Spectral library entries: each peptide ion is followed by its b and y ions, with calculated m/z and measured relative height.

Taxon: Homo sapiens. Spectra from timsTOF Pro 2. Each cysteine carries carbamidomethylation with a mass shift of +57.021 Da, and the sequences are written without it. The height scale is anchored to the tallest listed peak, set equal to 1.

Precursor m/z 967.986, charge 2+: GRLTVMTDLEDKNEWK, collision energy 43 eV
    333.192, 1.00 <y2>
    462.235, 0.31 <y3>
    576.278, 0.32 <y4>
    658.370, 0.15 <b6>
    704.373, 0.41 <y5>
    874.445, 0.14 <b8>
    987.529, 0.15 <b9>
    1061.526, 0.51 <y8>
    1116.572, 0.30 <b10>
    1231.599, 0.65 <b11>
    1473.737, 0.28 <b13>

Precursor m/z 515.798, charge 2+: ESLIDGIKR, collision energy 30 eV
    217.082, 0.61 <b2>
    303.214, 0.46 <y2>
    330.166, 0.42 <b3>
    416.298, 0.30 <y3>
    473.319, 1.00 <y4>
    588.346, 0.89 <y5>
    701.430, 0.92 <y6>
    814.515, 0.39 <y7>
    901.547, 0.45 <y8>

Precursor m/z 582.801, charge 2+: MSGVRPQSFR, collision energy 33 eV
    276.101, 0.34 <b3>
    375.170, 0.33 <b4>
    409.219, 0.72 <y3>
    531.271, 0.23 <b5>
    537.278, 0.26 <y4>
    634.331, 1.00 <y5>
    756.382, 0.46 <b7>
    843.414, 0.69 <b8>
    990.483, 0.11 <b9>

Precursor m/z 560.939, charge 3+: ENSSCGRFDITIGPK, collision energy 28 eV
    301.187, 0.12 <y3>
    515.319, 0.73 <y5>
    523.803, 1.00 <y9²⁺>
    552.314, 0.88 <y10²⁺>
    628.403, 0.30 <y6>
    632.329, 0.29 <y11²⁺>
    675.845, 0.22 <y12²⁺>
    719.361, 0.10 <y13²⁺>
    890.498, 0.49 <y8>

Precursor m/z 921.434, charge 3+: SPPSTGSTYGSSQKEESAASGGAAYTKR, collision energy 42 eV
    282.145, 0.41 <b3>
    303.214, 0.91 <y2>
    369.177, 0.38 <b4>
    383.714, 0.48 <y7²⁺>
    404.262, 0.34 <y3>
    412.225, 0.43 <y8²⁺>
    491.259, 0.58 <y10²⁺>
    526.778, 0.64 <y11²⁺>
    527.246, 0.44 <b6>
    570.294, 0.55 <y12²⁺>
    614.278, 0.42 <b7>
    638.362, 1.00 <y5>
    709.399, 0.10 <y6>
    715.326, 0.11 <b8>
    763.384, 0.22 <y15²⁺>
    766.421, 0.38 <y7>
    823.442, 0.27 <y8>
    878.389, 0.26 <b9>
    910.474, 0.24 <y9>
    914.445, 0.10 <y18²⁺>
    926.913, 0.75 <b19²⁺>
    942.956, 0.38 <y19²⁺>
    981.511, 0.22 <y10>
    1024.488, 0.56 <y20²⁺>
    1052.548, 0.26 <y11>
    1118.527, 0.48 <y22²⁺>
    1139.580, 0.10 <y12>
    1147.038, 0.27 <y23²⁺>
    1197.562, 0.39 <y24²⁺>
    1241.078, 0.22 <y25²⁺>
    1268.623, 0.11 <y13>
    1289.604, 0.59 <y26²⁺>
    1397.666, 0.32 <y14>
    1494.671, 0.37 <b15>
    1525.760, 0.28 <y15>

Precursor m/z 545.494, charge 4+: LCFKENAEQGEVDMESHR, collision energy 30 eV
    274.122, 0.05 <b2>
    387.664, 0.15 <y6²⁺>
    399.210, 0.27 <y3>
    421.190, 0.06 <b3>
    432.208, 0.27 <b7²⁺>
    437.198, 0.11 <y7²⁺>
    528.253, 1.00 <y4>
    530.230, 0.24 <y9²⁺>
    549.285, 0.28 <b4>
    589.269, 0.06 <b10²⁺>
    658.780, 0.22 <y11²⁺>
    659.293, 0.81 <y5>
    678.328, 0.15 <b5>
    751.320, 0.11 <y13²⁺>
    774.320, 0.58 <y6>
    792.371, 0.17 <b6>
    863.408, 0.23 <b7>
    873.388, 0.25 <y7>
    1002.431, 0.11 <y8>
    1033.439, 0.17 <y17²⁺>
    1059.452, 0.12 <y9>

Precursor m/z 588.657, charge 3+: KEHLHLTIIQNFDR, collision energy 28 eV
    323.177, 0.13 <b5²⁺>
    379.719, 0.49 <b6²⁺>
    430.243, 0.95 <b7²⁺>
    437.214, 0.49 <y3>
    486.785, 1.00 <b8²⁺>
    508.288, 0.37 <b4>
    543.327, 0.28 <b9²⁺>
    551.257, 0.69 <y4>
    628.841, 0.54 <y10²⁺>
    645.347, 0.26 <b5>
    664.378, 0.37 <b11²⁺>
    679.316, 0.44 <y5>
    685.383, 0.37 <y11²⁺>
    758.431, 0.30 <b6>
    792.400, 0.68 <y6>
    818.434, 0.25 <y13²⁺>
    859.478, 0.13 <b7>
    905.484, 0.55 <y7>
    972.562, 0.11 <b8>
    1006.532, 0.28 <y8>
    1085.647, 0.41 <b9>
    1213.705, 0.37 <b10>